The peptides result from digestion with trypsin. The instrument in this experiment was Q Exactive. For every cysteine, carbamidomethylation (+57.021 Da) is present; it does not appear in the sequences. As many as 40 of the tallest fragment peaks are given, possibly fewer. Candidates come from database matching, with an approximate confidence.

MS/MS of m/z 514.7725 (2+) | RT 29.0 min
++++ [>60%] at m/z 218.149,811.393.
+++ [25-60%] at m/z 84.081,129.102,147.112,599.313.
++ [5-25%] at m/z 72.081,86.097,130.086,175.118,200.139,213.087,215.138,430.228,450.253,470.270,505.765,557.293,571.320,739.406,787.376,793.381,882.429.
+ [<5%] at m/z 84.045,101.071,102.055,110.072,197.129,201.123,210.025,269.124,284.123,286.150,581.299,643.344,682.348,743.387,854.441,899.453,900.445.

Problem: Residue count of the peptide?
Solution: A total of 9 residues.

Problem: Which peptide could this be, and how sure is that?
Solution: ERLAEPDAK
Conf.: 99%
Alternatives: none found

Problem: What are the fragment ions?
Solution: [(84.045, "Imm-E-H2O"), (84.081, "Imm-K-NH3"), (86.097, "Imm-L/I"), (102.055, "a1+"), (129.102, "y1-H2O+"), (130.086, "y1-NH3+"), (147.112, "y1+"), (200.139, "y2-H2O+"), (201.123, "y2-NH3+"), (213.087, "internal-PD"), (218.149, "y2+"), (269.124, "b2-NH3+"), (284.123, "internal-PDA"), (286.150, "b2+"), (430.228, "y4+"), (450.253, "y8++"), (470.270, "b4+"), (505.765, "parent-H2O++"), (571.320, "a5+"), (581.299, "b5-H2O+"), (599.313, "b5+"), (743.387, "y7+"), (793.381, "b7-H2O+"), (811.393, "b7+"), (882.429, "b8+")]

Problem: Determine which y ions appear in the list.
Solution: y1, y2, y4, y7 and y8.